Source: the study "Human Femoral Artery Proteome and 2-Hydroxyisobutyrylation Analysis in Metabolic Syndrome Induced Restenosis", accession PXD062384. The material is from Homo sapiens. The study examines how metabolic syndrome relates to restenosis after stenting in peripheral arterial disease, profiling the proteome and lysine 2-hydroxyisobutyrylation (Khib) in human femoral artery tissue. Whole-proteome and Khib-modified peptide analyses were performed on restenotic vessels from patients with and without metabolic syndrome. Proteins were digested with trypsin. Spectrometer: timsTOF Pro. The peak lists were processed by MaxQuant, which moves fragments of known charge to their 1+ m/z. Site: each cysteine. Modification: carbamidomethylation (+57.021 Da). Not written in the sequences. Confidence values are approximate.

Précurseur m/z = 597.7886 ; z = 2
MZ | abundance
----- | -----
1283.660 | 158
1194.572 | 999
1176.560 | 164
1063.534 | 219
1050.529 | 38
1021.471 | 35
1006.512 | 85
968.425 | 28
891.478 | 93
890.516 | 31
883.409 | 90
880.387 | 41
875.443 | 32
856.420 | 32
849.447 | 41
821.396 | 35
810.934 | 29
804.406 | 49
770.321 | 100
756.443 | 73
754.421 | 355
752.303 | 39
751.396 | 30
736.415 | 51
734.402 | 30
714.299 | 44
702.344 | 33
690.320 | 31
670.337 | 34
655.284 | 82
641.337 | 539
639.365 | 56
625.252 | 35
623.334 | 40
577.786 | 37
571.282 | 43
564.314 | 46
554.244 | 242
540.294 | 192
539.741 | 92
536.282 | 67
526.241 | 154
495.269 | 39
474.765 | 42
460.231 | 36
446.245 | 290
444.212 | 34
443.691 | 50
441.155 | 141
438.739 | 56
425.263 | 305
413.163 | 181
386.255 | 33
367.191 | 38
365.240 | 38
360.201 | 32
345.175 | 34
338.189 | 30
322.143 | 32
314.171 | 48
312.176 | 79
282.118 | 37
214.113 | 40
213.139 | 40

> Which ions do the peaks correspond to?
m/z 312.176: y2
m/z 413.163: a4
m/z 425.263: y3
m/z 441.155: b4
m/z 446.245: y7++
m/z 540.294: y4
m/z 554.244: b5
m/z 623.334: y5-H2O
m/z 641.337: y5
m/z 655.284: b6
m/z 736.415: y6-H2O
m/z 752.303: b7-H2O
m/z 754.421: y6
m/z 770.321: b7
m/z 883.409: b8
m/z 891.478: y7
m/z 1006.512: y8
m/z 1063.534: y9
m/z 1194.572: p

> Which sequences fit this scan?
1. MGDHLTN(+0.98)LHR [99%]